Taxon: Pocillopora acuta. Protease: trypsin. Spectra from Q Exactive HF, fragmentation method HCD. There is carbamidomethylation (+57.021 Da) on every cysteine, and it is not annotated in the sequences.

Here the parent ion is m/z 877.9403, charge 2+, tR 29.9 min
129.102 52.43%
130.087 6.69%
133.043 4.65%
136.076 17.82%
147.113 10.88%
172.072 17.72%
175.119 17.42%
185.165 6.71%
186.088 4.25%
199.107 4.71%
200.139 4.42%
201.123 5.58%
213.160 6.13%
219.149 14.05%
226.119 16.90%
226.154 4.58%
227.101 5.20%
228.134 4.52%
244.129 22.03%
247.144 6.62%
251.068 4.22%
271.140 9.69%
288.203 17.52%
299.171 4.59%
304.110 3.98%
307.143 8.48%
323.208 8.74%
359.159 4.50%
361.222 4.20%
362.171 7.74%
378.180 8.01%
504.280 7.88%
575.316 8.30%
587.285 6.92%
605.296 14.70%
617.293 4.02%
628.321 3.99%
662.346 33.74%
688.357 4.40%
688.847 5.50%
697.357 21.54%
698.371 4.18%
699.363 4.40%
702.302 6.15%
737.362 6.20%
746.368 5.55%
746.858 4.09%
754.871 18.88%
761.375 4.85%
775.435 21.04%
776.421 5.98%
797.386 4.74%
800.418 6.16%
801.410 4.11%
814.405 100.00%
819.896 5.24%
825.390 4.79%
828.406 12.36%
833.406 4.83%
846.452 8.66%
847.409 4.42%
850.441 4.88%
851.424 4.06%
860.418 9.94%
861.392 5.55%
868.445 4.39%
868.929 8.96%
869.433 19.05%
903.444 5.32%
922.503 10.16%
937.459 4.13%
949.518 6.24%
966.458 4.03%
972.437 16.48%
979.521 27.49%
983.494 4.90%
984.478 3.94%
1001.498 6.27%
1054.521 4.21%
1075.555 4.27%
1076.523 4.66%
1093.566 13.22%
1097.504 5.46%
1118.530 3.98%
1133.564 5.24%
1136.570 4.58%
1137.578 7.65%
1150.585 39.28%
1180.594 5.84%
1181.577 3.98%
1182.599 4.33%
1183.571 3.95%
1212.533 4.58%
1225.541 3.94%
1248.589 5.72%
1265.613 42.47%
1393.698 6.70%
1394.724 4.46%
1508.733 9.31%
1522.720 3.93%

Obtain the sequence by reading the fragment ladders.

The precursor m/z of 877.9403 at charge 2+ translates to a neutral mass of 1753.866 Da.

y series, reading in from the C-terminus, initial value water plus a proton (19.018):
y1 175.119: +156.101 = R
y2 288.203: +113.084 = L/I
y4 504.280: +216.077 = a gap consistent with D + T, or E + S
y5 575.316: +71.036 = A
y6 662.346: +87.030 = S
y7 775.435: +113.089 = L/I
y8 922.503: +147.068 = F
y9 979.521: +57.018 = G
y10 1093.566: +114.045 = N
y11 1150.585: +57.019 = G
y12 1265.613: +115.028 = D
y13 1393.698: +128.085 = K
y14 1508.733: +115.035 = D
From the final y ion to the whole peptide (MH+): 246.14 = a gap consistent with F + V

Start at 1.007 (a proton) and follow the b series from the N-terminus:
b2 247.144: +246.137 = a gap consistent with F + V
b3 362.171: +115.027 = D
b5 605.296: +243.125 = a gap consistent with D + K, or R + S

Reading, N- to C-terminus: {246.137}DKDGNGFLSA{216.077}LR (unresolved stretches are given as masses). Read L as L or I.

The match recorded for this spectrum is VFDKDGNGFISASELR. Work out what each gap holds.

VF weighs 246.137, for the gap of 246.137.
SE weighs 216.075, for the gap of 216.077.
Its calculated mass is 1753.864 Da, and the precursor gives 1753.866.

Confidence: confident, 99%
Peak identities: 1265.613 [y12]; 1150.585 [y11]; 662.346 [y6]; 979.521 [y9]; 244.129 [int(DK)]; 697.357 [y13(2+)]; 775.435 [y7]; 869.433 [precursor-NH3(2+)]; 754.871 [y14(2+)]; 172.072 [int(GN)]; 288.203 [y2]; 175.119 [y1]; 605.296 [b5]; 219.149 [a2]; 1093.566 [y10]; 828.406 [y15(2+)]; 922.503 [y8]; 1508.733 [y14]; 868.929 [precursor-H2O(2+)]; 575.316 [y5]; 504.280 [y4]; 362.171 [b3]; 587.285 [b5-H2O]; 1393.698 [y13]; 247.144 [b2]; 1248.589 [y12-NH3]; 201.123 [int(IS)]; 688.847 [y13-NH3(2+)]; 819.896 [y15-NH3(2+)]; 1133.564 [y11-NH3]; 359.159 [int(DKD)]; 688.357 [y13-H2O(2+)]; 1075.555 [y10-H2O]; 617.293 [b12-H2O(2+)]